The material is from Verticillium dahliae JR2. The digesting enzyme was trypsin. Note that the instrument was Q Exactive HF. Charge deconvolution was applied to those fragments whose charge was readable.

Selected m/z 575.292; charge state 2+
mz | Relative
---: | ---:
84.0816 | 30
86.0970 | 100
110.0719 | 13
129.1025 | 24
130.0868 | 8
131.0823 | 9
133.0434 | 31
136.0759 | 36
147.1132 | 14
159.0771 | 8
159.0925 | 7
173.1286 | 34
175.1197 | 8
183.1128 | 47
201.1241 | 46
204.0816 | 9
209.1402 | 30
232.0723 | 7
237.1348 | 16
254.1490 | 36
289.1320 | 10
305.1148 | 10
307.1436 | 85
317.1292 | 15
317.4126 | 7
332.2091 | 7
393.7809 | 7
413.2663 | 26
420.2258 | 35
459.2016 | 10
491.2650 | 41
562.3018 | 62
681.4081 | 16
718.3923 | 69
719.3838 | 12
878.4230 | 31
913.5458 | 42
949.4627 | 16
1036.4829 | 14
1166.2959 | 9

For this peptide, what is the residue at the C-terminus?
K = lysine.

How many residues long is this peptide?
Number of residues: 11.

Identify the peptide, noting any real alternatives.
LSAC(+57.02)GVAAIC(+57.02)K
Probability correct: 99%

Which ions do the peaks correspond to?
84.0816 = Imm-K-NH3; 86.0970 = Imm-L/I; 129.1025 = y1-H2O; 130.0868 = y1-NH3; 131.0823 = internal SA-CO; 133.0434 = Imm-C(cam); 147.1132 = y1; 159.0771 = internal SA; 173.1286 = a2; 183.1128 = b2-H2O; 201.1241 = b2; 254.1490 = b3-H2O; 289.1320 = y2-H2O; 307.1436 = y2; 317.1292 = internal C(+57.02)GV; 420.2258 = y3; 491.2650 = y4; 562.3018 = y5; 718.3923 = y7; 878.4230 = y8; 949.4627 = y9; 1036.4829 = y10

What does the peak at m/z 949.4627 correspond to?
m/z 949.4627: y9, the last 9 residues (ACGVAAICK), charge 1+.

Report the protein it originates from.
Phosphotransferase (BJF96_g1963, A0AA44WN95), residues 395 to 405; it is shared, with other genes numbering 1.